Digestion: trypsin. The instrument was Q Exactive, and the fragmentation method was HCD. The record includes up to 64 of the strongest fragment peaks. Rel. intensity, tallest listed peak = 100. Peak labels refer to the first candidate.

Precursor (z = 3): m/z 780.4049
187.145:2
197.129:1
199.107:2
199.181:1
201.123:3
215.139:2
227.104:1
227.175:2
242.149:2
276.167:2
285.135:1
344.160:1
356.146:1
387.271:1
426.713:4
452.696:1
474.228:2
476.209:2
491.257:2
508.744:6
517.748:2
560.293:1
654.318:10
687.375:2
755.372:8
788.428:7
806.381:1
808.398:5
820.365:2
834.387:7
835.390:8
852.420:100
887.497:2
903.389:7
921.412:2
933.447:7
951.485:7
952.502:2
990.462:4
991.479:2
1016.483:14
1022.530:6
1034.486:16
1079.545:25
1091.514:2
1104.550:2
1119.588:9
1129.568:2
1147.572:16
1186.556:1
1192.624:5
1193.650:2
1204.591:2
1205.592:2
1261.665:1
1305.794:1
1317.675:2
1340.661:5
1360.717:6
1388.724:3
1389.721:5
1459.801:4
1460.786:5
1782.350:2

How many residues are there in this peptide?
Its length is 22 residues.

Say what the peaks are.
y2 (276.167), y4 (491.257), y5 (654.318), y6 (755.372), y7 (852.420), y7²⁺ (426.713), y8 (951.485), y9 (1022.530), y10 (1079.545), y11 (1192.624), b8 (834.387), b9 (933.447), b10 (1034.486), b10²⁺ (517.748), b11 (1147.572), b13 (1317.675), b14 (1388.724), y4-NH3 (474.228), y7-NH3 (835.390), y13-NH3 (1389.721), y21-H2O²⁺ (1104.550), b10-H2O (1016.483), b10-H2O²⁺ (508.744), b11-H2O (1129.568), a8 (806.381), a14 (1360.717), int. TL-CO (187.145), int. VP (197.129), int. PT (199.107), int. LI-CO (199.181), int. VT (201.123), int. TL (215.139), int. LI (227.175), int. IGA (242.149)

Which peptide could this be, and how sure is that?
IGGDDRGYVTLIGAVPTYNTTR - 0.99